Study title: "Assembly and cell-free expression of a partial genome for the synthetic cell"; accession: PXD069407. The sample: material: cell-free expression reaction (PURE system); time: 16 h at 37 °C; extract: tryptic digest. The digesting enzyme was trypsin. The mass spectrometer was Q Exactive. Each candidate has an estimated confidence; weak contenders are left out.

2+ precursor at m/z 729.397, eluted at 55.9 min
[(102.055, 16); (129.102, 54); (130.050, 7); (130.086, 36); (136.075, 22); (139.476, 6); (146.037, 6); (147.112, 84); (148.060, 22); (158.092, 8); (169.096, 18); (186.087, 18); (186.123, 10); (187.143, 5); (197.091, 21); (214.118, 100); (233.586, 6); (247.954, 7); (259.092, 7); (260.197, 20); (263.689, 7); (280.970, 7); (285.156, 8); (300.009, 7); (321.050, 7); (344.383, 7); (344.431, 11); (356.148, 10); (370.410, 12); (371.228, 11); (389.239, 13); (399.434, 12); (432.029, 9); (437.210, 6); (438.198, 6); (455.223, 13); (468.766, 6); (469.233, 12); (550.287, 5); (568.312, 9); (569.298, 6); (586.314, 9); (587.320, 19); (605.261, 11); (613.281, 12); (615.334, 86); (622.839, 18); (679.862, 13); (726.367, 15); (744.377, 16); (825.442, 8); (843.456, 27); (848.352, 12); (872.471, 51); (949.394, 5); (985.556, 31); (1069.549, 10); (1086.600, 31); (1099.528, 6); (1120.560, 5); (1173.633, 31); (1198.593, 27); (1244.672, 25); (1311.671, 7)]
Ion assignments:
214.118 → b2
615.334 → y5
147.112 → y1
129.102 → y1-H2O
872.471 → y7
130.086 → y1-NH3
985.556 → y8
1173.633 → y10
1086.600 → y9
1198.593 → b11
843.456 → b8
1244.672 → y11
197.091 → b2-NH3
260.197 → y2
587.320 → y10²⁺
186.087 → internal NA
622.839 → y11²⁺
102.055 → E immonium
744.377 → y6
726.367 → y6-H2O
679.862 → y12²⁺
389.239 → y3
455.223 → b5-H2O
371.228 → y3-H2O
1069.549 → b10
186.123 → a2
586.314 → b6
568.312 → b6-H2O
158.092 → internal NA-CO
825.442 → b8-H2O
285.156 → b3
1311.671 → b12
259.092 → internal EE
569.298 → b6-NH3
Plausible peptides:
  VNASTLKEPEEIK (0.99)
Elemental formula: C63H108N16O23
Theoretical neutral mass: 1456.7773 Da
Backbone bonds with an ion: 11 of 12
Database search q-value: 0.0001
Measured neutral mass: 1456.779 Da